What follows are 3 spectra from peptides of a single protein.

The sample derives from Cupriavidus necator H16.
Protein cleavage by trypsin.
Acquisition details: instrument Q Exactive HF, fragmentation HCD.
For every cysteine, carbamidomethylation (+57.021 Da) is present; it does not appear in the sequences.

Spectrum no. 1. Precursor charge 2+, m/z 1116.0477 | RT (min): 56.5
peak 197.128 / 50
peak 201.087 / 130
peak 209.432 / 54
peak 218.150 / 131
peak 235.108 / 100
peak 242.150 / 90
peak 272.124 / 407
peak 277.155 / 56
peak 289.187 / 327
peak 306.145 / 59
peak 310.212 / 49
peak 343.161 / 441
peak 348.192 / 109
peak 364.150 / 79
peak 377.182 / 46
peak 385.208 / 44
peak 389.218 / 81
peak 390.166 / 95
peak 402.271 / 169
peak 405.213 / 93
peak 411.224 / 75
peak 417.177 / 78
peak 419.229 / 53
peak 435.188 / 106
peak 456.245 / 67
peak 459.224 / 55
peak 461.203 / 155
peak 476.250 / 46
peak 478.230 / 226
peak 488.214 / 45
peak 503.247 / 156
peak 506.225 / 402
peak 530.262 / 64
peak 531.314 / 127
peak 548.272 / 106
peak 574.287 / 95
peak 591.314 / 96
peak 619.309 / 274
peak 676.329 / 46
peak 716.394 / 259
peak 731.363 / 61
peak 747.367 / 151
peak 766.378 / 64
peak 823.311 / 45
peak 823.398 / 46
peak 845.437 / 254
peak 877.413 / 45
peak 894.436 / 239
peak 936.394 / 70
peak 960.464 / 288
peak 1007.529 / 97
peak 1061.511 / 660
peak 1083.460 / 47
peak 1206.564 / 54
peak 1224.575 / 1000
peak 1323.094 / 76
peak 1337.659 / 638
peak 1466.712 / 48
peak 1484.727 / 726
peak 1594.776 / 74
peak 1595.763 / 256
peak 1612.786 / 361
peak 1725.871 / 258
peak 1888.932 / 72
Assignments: [(218.150, "y2 +AK"), (289.187, "y3 +A"), (402.271, "y4 +I"), (531.314, "y5 +E"), (716.394, "y7 +GQ"), (845.437, "y8 +E"), (960.464, "y9 +D"), (1061.511, "y10 +T"), (1224.575, "y11 +Y"), (1337.659, "y12 +L"), (1484.727, "y13 +F"), (1612.786, "y14 +Q"), (1725.871, "y15 +L"), (1888.932, "y16 +Y"), (272.124, "b3 +AAE"), (343.161, "b4 +A"), (506.225, "b5 +Y"), (619.309, "b6 +L"), (747.367, "b7 +Q"), (894.436, "b8 +F"), (1007.529, "b9 +L"), (1206.564, "y11-H2O"), (1466.712, "y13-H2O"), (1594.776, "y14-H2O"), (1595.763, "y14-NH3"), (488.214, "b5-H2O"), (877.413, "b8-NH3"), (478.230, "a5"), (591.314, "a6"), (201.087, "internal AE"), (235.108, "internal AY"), (242.150, "internal LQ"), (277.155, "internal YL"), (348.192, "internal AYL"), (364.150, "internal EAY"), (385.208, "internal EIAA"), (389.218, "internal LQF"), (405.213, "internal YLQ"), (435.188, "internal AEAY"), (476.250, "internal AYLQ")]
Peptide call: AAEAYLQFLYTDEGQEIAAK
Reliability: high
Also possible: none in contention

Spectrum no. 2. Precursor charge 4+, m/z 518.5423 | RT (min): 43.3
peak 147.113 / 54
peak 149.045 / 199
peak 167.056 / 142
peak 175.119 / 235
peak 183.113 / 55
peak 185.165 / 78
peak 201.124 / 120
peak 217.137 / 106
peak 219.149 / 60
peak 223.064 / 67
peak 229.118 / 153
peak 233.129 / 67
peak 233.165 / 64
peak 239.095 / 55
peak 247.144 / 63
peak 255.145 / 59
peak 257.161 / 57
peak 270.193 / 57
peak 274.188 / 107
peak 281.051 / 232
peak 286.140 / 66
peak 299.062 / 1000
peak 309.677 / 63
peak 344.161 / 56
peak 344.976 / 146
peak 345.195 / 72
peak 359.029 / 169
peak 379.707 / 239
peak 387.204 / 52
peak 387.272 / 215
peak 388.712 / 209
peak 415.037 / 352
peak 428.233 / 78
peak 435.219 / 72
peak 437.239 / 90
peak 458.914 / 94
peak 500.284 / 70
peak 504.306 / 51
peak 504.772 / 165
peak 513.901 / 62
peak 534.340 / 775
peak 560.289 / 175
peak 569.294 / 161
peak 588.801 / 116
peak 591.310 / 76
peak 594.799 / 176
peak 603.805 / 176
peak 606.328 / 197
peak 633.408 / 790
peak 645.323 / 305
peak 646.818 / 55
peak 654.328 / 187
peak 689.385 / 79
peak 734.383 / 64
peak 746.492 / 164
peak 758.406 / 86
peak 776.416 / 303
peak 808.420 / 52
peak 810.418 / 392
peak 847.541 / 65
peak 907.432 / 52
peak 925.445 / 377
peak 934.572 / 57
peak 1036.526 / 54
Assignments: [(175.119, "y1 +R"), (274.188, "y2 +V"), (387.272, "y3 +L"), (534.340, "y4 +F"), (633.408, "y5 +V"), (746.492, "y6 +I"), (847.541, "y7 +T"), (934.572, "y8 +S"), (270.193, "b2 +RL"), (504.306, "b4 +PH"), (309.677, "b5(2+) +N"), (689.385, "b6 +A"), (345.195, "b6(2+)"), (776.416, "b7 +S"), (388.712, "b7(2+)"), (437.239, "b8(2+) +P"), (1036.526, "b9 +Y"), (569.294, "b10(2+) +T"), (257.161, "y2-NH3"), (758.406, "b7-H2O"), (379.707, "b7-H2O(2+)"), (428.233, "b8-H2O(2+)"), (560.289, "b10-H2O(2+)"), (603.805, "b11-H2O(2+)"), (654.328, "b12-H2O(2+)"), (219.149, "internal VF-CO"), (247.144, "internal VF")]
Peptide call: RLPHNASPYTSTIVFLVR
Reliability: high
Also possible: none in contention

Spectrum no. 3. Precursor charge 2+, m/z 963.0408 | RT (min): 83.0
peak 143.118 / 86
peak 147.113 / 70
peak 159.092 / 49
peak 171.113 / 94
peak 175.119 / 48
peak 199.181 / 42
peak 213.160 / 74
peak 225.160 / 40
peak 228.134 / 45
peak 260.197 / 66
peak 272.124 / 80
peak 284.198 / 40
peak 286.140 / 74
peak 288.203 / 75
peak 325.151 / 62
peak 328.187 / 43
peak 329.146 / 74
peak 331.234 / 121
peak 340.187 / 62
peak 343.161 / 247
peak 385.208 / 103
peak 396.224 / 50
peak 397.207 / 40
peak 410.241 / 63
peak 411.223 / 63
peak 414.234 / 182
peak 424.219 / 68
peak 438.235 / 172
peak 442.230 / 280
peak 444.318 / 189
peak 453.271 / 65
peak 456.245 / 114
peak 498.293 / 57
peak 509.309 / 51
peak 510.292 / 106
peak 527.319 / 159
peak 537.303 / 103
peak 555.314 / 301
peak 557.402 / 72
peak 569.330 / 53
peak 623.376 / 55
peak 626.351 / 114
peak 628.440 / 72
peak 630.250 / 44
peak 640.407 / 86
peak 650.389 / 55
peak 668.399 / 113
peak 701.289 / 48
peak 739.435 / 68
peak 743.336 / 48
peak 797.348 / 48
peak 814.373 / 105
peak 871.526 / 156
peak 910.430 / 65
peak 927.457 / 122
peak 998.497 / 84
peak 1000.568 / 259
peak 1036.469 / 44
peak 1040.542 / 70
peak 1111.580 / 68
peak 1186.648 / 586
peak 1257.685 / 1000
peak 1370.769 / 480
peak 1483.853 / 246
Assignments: [(147.113, "y1 +K"), (260.197, "y2 +I"), (331.234, "y3 +A"), (444.318, "y4 +L"), (557.402, "y5 +I"), (628.440, "y6 +A"), (871.526, "y8 +NE"), (1000.568, "y9 +E"), (1186.648, "y10 +W"), (1257.685, "y11 +A"), (1370.769, "y12 +I"), (1483.853, "y13 +L"), (171.113, "b2 +GL"), (228.134, "b3 +G"), (343.161, "b4 +D"), (442.230, "b5 +V"), (555.314, "b6 +L"), (668.399, "b7 +I"), (739.435, "b8 +A"), (325.151, "b4-H2O"), (424.219, "b5-H2O"), (537.303, "b6-H2O"), (650.389, "b7-H2O"), (143.118, "a2"), (414.234, "a5"), (527.319, "a6"), (640.407, "a7"), (213.160, "internal VL"), (272.124, "internal GDV"), (286.140, "internal LGD"), (328.187, "internal DVL"), (385.208, "internal LGDV"), (159.092, "immonium W")]
Peptide call: GLGDVLIAWENEAILAIK
Reliability: high
Also possible: none in contention

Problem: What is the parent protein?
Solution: Sulfate-binding protein (cysP, Q0K9H7).

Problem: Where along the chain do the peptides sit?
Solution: RLPHNASPYTSTIVFLVR (106-123), GLGDVLIAWENEAILAIK (205-222), AAEAYLQFLYTDEGQEIAAK (259-278).

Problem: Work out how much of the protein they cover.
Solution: Of the 334 residues in the protein, the peptides cover 56, or 17%.